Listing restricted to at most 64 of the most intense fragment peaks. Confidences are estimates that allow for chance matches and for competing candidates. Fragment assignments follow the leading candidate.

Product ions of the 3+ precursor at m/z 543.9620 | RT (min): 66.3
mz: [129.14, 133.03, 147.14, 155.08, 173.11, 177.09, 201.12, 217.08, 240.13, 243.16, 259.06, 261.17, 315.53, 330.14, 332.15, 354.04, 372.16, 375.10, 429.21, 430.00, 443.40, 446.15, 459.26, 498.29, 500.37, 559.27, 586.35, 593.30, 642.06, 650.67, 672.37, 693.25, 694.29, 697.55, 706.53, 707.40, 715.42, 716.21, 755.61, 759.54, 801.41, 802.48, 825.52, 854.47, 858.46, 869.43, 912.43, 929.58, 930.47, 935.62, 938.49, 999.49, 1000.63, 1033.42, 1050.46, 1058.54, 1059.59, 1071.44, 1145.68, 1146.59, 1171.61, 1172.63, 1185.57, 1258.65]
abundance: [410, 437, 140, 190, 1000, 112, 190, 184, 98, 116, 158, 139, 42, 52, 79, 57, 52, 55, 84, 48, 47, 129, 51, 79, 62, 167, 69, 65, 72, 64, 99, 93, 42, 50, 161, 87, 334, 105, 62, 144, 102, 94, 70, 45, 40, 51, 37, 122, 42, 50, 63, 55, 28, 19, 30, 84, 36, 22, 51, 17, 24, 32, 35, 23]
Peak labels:
y1 +K: 147.14
y3 +GQ: 332.15
y4 +N: 446.15
y5 +L: 559.27
y6 +L: 672.37
y7 +E: 801.41
y8 +K: 929.58
y9 +E: 1058.54
y10 +L: 1171.61
y10^2: 586.35
y12^2 +EE: 715.42
b2 +SI: 201.12
b3 +E: 330.14
b4 +E: 459.26
b9: 1071.44
y1-H2O: 129.14
y4-NH3: 429.21
y12-H2O^2: 706.53
a2: 173.11
y8 isotope: 930.47
y9 isotope: 1059.59
Best candidate: SIEELEKELLNGQK
Match confidence: confident
Precursor mass error: +1.3 ppm; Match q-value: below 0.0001; Protein: Glycerol-3-phosphate dehydrogenase [NAD(+)] (MGC83663, Q6GN03); Position in protein: 283-296; Taxon: Xenopus laevis

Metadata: Material from Xenopus laevis was analysed. The sample: material: egg extract; extract: biotinylated H3.3 N-terminal tail peptide pull-down, streptavidin beads. Enzyme used for proteolysis: trypsin. The instrument was Orbitrap Fusion, and the fragmentation method was HCD. Fragment masses are of low resolution, good to about 0.5 m/z.